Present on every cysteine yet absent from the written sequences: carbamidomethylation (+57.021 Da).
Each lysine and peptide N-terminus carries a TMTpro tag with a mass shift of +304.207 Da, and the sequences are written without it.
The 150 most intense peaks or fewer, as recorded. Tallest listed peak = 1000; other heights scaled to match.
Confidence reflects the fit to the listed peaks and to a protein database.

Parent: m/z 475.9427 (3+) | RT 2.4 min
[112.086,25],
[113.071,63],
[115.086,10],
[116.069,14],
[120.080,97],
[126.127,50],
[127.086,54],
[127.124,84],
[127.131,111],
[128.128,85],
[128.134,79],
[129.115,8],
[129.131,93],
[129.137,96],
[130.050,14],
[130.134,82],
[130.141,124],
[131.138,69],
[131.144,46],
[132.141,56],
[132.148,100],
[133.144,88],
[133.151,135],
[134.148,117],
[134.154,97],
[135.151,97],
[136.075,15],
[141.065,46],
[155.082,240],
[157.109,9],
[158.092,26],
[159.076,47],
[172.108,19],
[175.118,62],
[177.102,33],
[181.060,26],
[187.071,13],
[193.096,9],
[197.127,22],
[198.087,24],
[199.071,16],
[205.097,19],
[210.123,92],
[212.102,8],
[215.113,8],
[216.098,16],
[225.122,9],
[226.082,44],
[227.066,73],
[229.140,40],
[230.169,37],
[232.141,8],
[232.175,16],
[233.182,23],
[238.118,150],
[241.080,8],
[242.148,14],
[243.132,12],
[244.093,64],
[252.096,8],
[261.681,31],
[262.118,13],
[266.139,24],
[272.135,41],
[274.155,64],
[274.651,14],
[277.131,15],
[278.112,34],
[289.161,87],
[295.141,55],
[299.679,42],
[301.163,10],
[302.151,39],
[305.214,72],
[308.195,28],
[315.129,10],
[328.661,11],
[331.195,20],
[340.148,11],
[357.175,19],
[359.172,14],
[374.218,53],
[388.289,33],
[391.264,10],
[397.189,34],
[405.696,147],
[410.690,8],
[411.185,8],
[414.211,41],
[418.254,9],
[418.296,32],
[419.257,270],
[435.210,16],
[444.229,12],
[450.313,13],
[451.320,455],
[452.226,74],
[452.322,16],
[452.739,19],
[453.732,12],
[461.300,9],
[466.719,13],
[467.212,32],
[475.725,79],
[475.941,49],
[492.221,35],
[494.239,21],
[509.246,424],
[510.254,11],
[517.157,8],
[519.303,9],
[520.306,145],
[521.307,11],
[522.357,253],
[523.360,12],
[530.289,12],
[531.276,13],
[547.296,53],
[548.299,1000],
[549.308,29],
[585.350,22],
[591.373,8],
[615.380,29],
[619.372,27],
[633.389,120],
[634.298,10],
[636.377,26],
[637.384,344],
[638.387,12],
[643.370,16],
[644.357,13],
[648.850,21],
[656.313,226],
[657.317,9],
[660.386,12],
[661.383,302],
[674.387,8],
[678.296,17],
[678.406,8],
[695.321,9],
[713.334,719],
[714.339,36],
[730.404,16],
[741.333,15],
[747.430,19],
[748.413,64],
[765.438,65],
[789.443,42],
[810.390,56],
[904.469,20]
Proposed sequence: NELQDAK, probability 0.99
Mods: only the fixed ones
Chemical formula: C49[13C]14H106N12[15N]4O20
Theoretical neutral mass: 1424.8120 Da
Precursor mass error: -4.0 ppm
Explained intensity: 55%
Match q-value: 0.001
Taxon: Homo sapiens
Precursor neutral mass: 1424.806 Da
Ions assigned: 451.320 is y1; 522.357 is y2; 261.681 is y2^2; 637.384 is y3; 765.438 is y4; 419.257 is b1; 548.299 is b2; 661.383 is b3; 789.443 is b4; 904.469 is b5; 619.372 is y3-18; 747.430 is y4-18; 748.413 is y4-17; 374.218 is y4-18^2; 530.289 is b2-18; 531.276 is b2-17; 643.370 is b3-18; 644.357 is b3-17; 391.264 is a1; 520.306 is a2; 633.389 is a3; 475.941 is precursor^3; 159.076 is internal-DA-28; 187.071 is internal-DA; 216.098 is internal-QD-28; 225.122 is internal-EL-18; 242.148 is internal-LQ; 243.132 is internal-EL; 244.093 is internal-QD; 315.129 is internal-QDA; 357.175 is internal-LQD; 305.214 is cleaved tag; 126.127 is reporter ion; 127.124 is reporter ion; 127.131 is reporter ion; 128.128 is reporter ion; 128.134 is reporter ion; 129.131 is reporter ion; 129.137 is reporter ion; 130.134 is reporter ion; 130.141 is reporter ion; 131.138 is reporter ion; 131.144 is reporter ion; 132.141 is reporter ion; 132.148 is reporter ion; 133.144 is reporter ion; 133.151 is reporter ion; 134.148 is reporter ion; 134.154 is reporter ion; 135.151 is reporter ion; 452.322 is y1+i; 521.307 is a2+i; 523.360 is y2+i; 549.308 is b2+i; 638.387 is y3+i

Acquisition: Origin (species): Homo sapiens. The sample: run type: fraction series; material: spinal cord tissue; extract: high-pH reversed-phase peptide fraction; fraction: 58. Digest: trypsin. The instrument was Orbitrap Astral, and the fragmentation method was HCD.